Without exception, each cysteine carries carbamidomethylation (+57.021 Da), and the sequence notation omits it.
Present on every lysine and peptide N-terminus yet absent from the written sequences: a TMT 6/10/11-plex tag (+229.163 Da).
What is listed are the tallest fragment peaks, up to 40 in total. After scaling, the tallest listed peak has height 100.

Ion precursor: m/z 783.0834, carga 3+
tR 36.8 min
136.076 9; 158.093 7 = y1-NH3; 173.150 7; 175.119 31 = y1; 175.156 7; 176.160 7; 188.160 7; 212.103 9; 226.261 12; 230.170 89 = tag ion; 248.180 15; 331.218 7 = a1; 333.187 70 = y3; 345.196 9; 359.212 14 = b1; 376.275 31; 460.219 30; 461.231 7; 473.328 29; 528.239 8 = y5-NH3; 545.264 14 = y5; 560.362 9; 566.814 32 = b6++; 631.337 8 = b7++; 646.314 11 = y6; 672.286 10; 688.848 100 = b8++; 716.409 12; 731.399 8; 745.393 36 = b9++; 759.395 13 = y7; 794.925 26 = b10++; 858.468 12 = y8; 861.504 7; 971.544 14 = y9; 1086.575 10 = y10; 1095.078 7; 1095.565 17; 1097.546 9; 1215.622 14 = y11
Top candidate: ETKAEDEDIVLTPDGTR (99%)
Theoretical neutral mass: 2346.2320 Da | Mass error: -1.6 ppm | Explained intensity: 67% | Backbone bonds with an ion: 10 of 16 | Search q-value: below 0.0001 | Taxon: Homo sapiens | Neutral mass: 2346.228 Da | Order not shown by the fragments: T2-D6, P13-D14, G15-T16

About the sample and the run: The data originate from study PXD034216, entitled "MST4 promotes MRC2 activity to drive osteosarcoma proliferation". Sample from Homo sapiens. Sample conditions: strain: SaOS-2; material: osteosarcoma cells; tmt mix: MST4 overexpression and empty vector control, three replicates each. The proteins were cleaved with trypsin. Spectra from Orbitrap Fusion, fragmentation method HCD.